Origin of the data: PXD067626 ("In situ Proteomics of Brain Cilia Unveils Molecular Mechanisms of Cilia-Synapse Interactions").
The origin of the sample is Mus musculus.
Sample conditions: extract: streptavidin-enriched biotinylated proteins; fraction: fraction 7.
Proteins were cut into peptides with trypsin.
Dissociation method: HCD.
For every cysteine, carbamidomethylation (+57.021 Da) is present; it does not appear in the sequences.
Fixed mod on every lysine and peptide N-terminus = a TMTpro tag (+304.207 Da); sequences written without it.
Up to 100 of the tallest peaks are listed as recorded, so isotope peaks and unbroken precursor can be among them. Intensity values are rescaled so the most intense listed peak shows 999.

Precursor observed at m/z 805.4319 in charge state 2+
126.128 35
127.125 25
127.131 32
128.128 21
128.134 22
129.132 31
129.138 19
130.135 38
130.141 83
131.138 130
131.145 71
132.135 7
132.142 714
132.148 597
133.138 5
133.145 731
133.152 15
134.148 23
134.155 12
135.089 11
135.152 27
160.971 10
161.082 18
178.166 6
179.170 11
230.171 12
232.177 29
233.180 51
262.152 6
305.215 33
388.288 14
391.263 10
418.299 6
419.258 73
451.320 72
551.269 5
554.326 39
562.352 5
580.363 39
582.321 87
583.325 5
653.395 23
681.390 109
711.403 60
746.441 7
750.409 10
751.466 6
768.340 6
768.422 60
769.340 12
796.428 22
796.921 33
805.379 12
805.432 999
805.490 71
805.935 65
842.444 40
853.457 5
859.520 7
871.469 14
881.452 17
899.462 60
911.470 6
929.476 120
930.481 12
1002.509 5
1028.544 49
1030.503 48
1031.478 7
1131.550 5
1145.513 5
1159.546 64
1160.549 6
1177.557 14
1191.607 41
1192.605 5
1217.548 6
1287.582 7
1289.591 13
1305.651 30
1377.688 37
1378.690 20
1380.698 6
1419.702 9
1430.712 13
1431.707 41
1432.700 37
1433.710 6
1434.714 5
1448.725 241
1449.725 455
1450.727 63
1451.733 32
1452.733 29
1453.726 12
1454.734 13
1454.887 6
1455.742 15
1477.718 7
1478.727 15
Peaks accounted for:
126.128: reporter
127.125: reporter
127.131: reporter
128.128: reporter
128.134: reporter
129.132: reporter
129.138: reporter
130.135: reporter
130.141: reporter
131.138: reporter
131.145: reporter
132.135: reporter
132.142: reporter
132.148: reporter
133.138: reporter
133.145: reporter
133.152: reporter
134.148: reporter
134.155: reporter
135.152: reporter
305.215: intact tag
391.263: a1
419.258: b1
451.320: y1
554.326: a2
562.352: y2-18
580.363: y2
582.321: b2
583.325: b2 13C
653.395: a3
681.390: b3
711.403: y3
750.409: b4-18
768.422: b4
796.428: p-18^2
796.921: p-17^2
805.432: p^2
805.935: p^2 13C
842.444: y4
871.469: a5
881.452: b5-18
899.462: b5
911.470: y5-18
929.476: y5
930.481: y5 13C
1002.509: a6
1028.544: y6
1030.503: b6
1131.550: a7
1159.546: b7
1160.549: b7 13C
1191.607: y7
1192.605: y7 13C
Potential peptides:
1) NYVSMMEK (very strong)
PTMs: only the fixed ones
Elemental formula: C58[13C]14H118N12[15N]4O20S2
Theoretical neutral mass: 1608.8501 Da
Mass error: -0.5 ppm
Intensity explained: 77%
Bond coverage: 7 of 7
From protein: Ryanodine receptor 2 (Ryr2, E9Q401)
Taxon: Mus musculus
Precursor neutral mass: 1608.849 Da
Specificity: one end was not made by the enzyme
Order not shown by the fragments: none